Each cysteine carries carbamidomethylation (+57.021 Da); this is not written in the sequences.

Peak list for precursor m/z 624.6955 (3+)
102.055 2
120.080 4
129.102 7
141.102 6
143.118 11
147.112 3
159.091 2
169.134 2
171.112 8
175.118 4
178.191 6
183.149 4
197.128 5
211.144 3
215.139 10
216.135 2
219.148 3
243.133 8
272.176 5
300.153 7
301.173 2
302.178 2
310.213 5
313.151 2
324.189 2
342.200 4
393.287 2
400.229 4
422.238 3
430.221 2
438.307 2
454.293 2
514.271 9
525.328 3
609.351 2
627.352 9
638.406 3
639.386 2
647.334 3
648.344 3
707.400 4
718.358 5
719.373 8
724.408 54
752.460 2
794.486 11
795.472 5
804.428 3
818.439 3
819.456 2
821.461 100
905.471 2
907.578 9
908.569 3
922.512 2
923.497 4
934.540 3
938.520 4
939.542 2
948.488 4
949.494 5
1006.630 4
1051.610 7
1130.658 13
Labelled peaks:
102.055  E immonium
143.118  a2
169.134  int. PV-CO
171.112  b2
175.118  y1
183.149  int. LP-CO
197.128  int. PV
211.144  int. LP
215.139  int. LE-CO
216.135  int. SK
243.133  int. LE
300.153  b3
310.213  int. PVL
400.229  y3
422.238  int. PPIN
438.307  int. KPVL
514.271  y4
627.352  y5
724.408  y6
804.428  y7-NH3
821.461  y7
934.540  y8
938.520  b9
1051.610  b10
1130.658  y10
Suggested sequence: GLEINSKPVLPPINPQR, probability 99%
Modifications: none | Formula: C84H142N24O24 | Precursor mass error: +1.0 ppm | Explained intensity: 66% | Bond coverage: 10 of 16 | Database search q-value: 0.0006

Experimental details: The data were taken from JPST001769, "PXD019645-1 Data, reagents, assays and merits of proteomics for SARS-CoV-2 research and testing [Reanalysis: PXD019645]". Proteins were subjected to digestion with trypsin. Acquisition was done on Orbitrap Fusion Lumos.